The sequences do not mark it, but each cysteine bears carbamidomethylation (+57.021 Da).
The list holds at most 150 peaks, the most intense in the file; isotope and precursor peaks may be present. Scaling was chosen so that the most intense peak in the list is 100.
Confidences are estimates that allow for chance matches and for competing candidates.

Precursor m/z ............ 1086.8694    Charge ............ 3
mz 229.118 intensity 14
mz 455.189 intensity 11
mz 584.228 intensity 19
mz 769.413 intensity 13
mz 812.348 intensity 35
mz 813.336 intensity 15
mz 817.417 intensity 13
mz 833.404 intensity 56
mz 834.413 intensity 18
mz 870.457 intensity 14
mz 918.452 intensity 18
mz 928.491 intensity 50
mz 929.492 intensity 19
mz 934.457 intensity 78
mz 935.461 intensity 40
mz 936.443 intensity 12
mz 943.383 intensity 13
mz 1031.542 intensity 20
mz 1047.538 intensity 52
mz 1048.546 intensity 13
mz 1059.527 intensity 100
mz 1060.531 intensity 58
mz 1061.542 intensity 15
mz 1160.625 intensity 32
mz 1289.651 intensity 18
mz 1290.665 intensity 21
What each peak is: y(7) at 833.404 | y(8) at 934.457 | y(9) at 1047.538 | y(10) at 1160.625 | y(11) at 1289.651 | b(8) at 928.491 | b(9) at 1059.527 | y(7)-CH4SO at 769.413 | y(8)-CH4SO at 870.457 | a(9) at 1031.542 | int VE at 229.118 | int PGDNA at 455.189 | int PGDNAE at 584.228 | y(7) isotope at 834.413 | b(8) isotope at 929.492 | y(8) isotope at 935.461 | y(9) isotope at 1048.546 | b(9) isotope at 1060.531 | b(9) 2nd isotope at 1061.542 | y(11) isotope at 1290.665
Top hit: LREGVEMIMPGDNAELDVELITPIAM(+15.99)EEK
Posterior probability: 90%
Molecular formula: C139H232N34O49S3
Calculated mass: 3257.5870 Da
Precursor mass error: -0.2 ppm
Explained intensity: 86%
Bonds covered: 7 of 28
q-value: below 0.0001
Protein: Elongation factor Tu (tufA, Q99QM0)
Location: 346-374
Observed mass: 3257.586 Da
Stretches of unproven order: L1-I8, P10-V18, P23-K29

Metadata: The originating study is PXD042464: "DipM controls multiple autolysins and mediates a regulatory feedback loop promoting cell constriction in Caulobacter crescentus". Sampled organism(s): Caulobacter vibrioides. Recorded for this sample: strain: NA1000 derivative; material: cells; extract: anti-FLAG co-immunoprecipitation after formaldehyde crosslinking. Enzymatic digestion was performed using trypsin. Fragment spectra were generated by HCD and measured on Q Exactive Plus.